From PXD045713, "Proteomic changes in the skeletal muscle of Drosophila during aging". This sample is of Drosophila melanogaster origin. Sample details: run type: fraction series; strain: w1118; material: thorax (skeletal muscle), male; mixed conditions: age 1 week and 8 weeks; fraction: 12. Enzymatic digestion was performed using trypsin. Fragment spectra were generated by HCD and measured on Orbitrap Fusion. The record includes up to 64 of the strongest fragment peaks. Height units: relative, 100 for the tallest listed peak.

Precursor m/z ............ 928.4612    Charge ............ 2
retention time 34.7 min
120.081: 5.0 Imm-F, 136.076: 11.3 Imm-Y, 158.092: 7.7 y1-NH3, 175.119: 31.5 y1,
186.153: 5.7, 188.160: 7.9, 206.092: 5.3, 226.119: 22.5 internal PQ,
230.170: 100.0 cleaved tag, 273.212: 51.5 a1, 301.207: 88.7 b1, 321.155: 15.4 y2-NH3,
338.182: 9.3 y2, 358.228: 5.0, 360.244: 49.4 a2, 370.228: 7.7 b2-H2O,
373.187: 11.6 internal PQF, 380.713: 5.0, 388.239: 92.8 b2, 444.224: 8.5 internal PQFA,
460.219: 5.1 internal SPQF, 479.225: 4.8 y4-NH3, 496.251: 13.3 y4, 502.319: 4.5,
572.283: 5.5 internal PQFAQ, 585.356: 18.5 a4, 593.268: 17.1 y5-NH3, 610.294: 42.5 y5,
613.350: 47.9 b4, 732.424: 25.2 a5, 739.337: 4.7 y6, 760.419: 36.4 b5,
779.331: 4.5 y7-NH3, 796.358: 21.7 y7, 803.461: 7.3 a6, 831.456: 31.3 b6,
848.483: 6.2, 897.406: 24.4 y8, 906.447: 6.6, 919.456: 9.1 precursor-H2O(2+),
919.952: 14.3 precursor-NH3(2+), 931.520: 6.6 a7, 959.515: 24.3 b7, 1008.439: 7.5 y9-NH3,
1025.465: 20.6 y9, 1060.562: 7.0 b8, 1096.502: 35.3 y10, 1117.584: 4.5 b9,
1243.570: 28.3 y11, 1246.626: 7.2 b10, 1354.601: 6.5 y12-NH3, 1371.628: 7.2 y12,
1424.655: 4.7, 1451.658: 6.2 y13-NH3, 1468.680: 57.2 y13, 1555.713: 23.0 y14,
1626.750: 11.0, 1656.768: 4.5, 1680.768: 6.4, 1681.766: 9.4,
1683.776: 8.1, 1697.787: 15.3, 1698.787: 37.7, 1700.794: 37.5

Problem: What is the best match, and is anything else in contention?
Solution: (+229.16)-ASPQFAQTGENGTYR, very high, 99%

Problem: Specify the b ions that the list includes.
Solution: b1, b2, b4, b5, b6, b7, b8, b9 and b10.

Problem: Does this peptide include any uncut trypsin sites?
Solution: Count: 0.

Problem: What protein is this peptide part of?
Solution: Ubiquitin carboxyl-terminal hydrolase (Usp14, Q9VKZ8), residues 178 to 192.

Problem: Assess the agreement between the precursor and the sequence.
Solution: The theoretical m/z is 928.4604, which gives an error of +0.8 ppm.